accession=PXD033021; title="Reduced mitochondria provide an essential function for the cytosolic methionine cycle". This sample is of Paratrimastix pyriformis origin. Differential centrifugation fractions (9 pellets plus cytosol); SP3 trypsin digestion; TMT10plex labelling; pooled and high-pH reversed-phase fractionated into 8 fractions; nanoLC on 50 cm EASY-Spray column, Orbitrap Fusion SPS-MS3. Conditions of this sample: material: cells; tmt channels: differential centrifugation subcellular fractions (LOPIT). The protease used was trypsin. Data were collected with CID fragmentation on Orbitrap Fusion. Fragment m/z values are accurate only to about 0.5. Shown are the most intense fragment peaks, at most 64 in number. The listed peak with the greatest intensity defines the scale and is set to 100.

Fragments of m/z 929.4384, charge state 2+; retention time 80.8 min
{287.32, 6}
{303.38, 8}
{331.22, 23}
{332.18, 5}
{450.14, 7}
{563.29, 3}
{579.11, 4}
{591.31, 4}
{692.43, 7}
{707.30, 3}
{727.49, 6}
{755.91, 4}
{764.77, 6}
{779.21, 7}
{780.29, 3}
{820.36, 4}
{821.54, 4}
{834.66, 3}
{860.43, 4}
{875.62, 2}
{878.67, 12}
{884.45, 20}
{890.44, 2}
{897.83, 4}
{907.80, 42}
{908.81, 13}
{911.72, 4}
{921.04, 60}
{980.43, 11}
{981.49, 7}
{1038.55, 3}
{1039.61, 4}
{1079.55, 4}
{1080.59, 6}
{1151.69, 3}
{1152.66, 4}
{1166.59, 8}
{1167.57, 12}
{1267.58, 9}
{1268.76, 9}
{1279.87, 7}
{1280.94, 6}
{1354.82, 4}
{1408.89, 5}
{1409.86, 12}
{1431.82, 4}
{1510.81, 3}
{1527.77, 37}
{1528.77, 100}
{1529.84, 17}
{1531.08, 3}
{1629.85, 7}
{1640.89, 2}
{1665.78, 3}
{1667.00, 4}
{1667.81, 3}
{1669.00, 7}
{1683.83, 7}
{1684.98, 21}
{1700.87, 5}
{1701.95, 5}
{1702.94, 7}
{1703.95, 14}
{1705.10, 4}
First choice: [TMT6plex]-TPYTSVC[Carbamidomethyl]LQEC[Carbamidomethyl]DR [very high]
Error: +1.2 ppm
Matched intensity: 28%
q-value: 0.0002
Annotation:
{287.32, 6} = ?
{303.38, 8} = a1
{331.22, 23} = b1
{332.18, 5} = ?
{450.14, 7} = y3
{563.29, 3} = ?
{579.11, 4} = ?
{591.31, 4} = b3
{692.43, 7} = b4
{707.30, 3} = y5
{727.49, 6} = ?
{755.91, 4} = ?
{764.77, 6} = ?
{779.21, 7} = ?
{780.29, 3} = ?
{820.36, 4} = y6
{821.54, 4} = ?
{834.66, 3} = ?
{860.43, 4} = ?
{875.62, 2} = ?
{878.67, 12} = b6
{884.45, 20} = ?
{890.44, 2} = ?
{897.83, 4} = ?
{907.80, 42} = ?
{908.81, 13} = ?
{911.72, 4} = ?
{921.04, 60} = ?
{980.43, 11} = y7
{981.49, 7} = y7 isotope
{1038.55, 3} = b7
{1039.61, 4} = ?
{1079.55, 4} = y8
{1080.59, 6} = ?
{1151.69, 3} = b8
{1152.66, 4} = ?
{1166.59, 8} = y9
{1167.57, 12} = ?
{1267.58, 9} = y10
{1268.76, 9} = ?
{1279.87, 7} = b9
{1280.94, 6} = b9 isotope
{1354.82, 4} = ?
{1408.89, 5} = b10
{1409.86, 12} = ?
{1431.82, 4} = ?
{1510.81, 3} = ?
{1527.77, 37} = y12
{1528.77, 100} = ?
{1529.84, 17} = ?
{1531.08, 3} = ?
{1629.85, 7} = ?
{1640.89, 2} = ?
{1665.78, 3} = b12-H2O
{1667.00, 4} = ?
{1667.81, 3} = ?
{1669.00, 7} = ?
{1683.83, 7} = b12
{1684.98, 21} = ?
{1700.87, 5} = ?
{1701.95, 5} = ?
{1702.94, 7} = ?
{1703.95, 14} = ?
{1705.10, 4} = ?